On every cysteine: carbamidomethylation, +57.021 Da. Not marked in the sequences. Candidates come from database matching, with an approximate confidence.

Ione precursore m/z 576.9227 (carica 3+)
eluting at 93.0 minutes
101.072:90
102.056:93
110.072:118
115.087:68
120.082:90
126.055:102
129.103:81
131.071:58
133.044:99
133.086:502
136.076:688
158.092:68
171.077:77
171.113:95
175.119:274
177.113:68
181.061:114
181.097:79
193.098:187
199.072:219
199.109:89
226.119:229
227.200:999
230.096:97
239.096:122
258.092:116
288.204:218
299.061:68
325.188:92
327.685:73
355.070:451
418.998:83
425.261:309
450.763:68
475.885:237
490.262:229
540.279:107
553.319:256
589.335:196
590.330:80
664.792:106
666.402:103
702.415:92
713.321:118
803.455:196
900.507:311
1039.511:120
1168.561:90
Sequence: ESSPCEDEELQHLR [very strong]
Modifications: only the fixed ones
Theoretical neutral mass: 1727.7421 Da
Share of listed intensity explained: 31%
Measured neutral mass: 1727.746 Da
Residues the ladder does not order: E1-S3, D7-E9
Peak annotations: y1+ 175.119; y2+ 288.204; y3+ 425.261; y4+ 553.319; y5+ 666.402; y8+ 1039.511; y9+ 1168.561; y10++ 664.792; y11++ 713.321; y11+++ 475.885; y1-NH3+ 158.092; y5-NH3++ 325.188; b2-H2O+ 199.072; a1+ 102.056; Imm-Q 101.072; Imm-H 110.072; Imm-C(cam) 133.044

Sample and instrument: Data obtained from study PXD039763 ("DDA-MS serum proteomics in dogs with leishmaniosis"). The biological source of the sample is Canis lupus familiaris. The sample: material: serum; extract: SCX elution 100 mM NH4HCO3. Enzymatic digestion was performed using trypsin. Recorded on Q Exactive.